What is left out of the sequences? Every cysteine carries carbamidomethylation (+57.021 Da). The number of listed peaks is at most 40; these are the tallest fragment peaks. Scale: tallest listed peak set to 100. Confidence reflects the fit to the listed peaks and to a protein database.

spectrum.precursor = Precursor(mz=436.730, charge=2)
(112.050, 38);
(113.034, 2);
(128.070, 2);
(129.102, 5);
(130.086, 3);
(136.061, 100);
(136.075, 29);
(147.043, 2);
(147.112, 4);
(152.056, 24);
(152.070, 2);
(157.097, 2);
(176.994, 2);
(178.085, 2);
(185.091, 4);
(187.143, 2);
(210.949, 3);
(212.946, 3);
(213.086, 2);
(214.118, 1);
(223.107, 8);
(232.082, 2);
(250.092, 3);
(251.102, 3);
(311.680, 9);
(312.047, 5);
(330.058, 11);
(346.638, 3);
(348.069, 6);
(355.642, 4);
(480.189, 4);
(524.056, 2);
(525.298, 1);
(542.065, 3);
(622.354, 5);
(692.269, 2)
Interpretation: YSPSPPPK
Certainty: good, 90%
Lower-ranked matches: none in contention
Molecular formula: C41H61N9O12
Monoisotopic mass: 871.4440 Da
Cleavages seen: 3 of 7
Protein: Serine/arginine repetitive matrix protein 1 (SRRM1, Q8IYB3)
Position in protein: 604-611
Species: Homo sapiens
Fragment ions: y1 (147.112), y5 (525.298), y6 (622.354), y6^2 (311.680), b2 (251.102), y1-H2O (129.102), y1-NH3 (130.086), a2 (223.107), imm Y (136.075)

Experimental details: Organism(s): Homo sapiens. The sample: strain: K562; material: nuclei; treatment: none (non-crosslinked control); extract: serial poly(A) RNA interactome capture; method: nanoLC-MS/MS Q Exactive Plus, data-dependent; fraction: unfractionated. Proteolysis was carried out with trypsin. For these spectra the fragmentation method was HCD.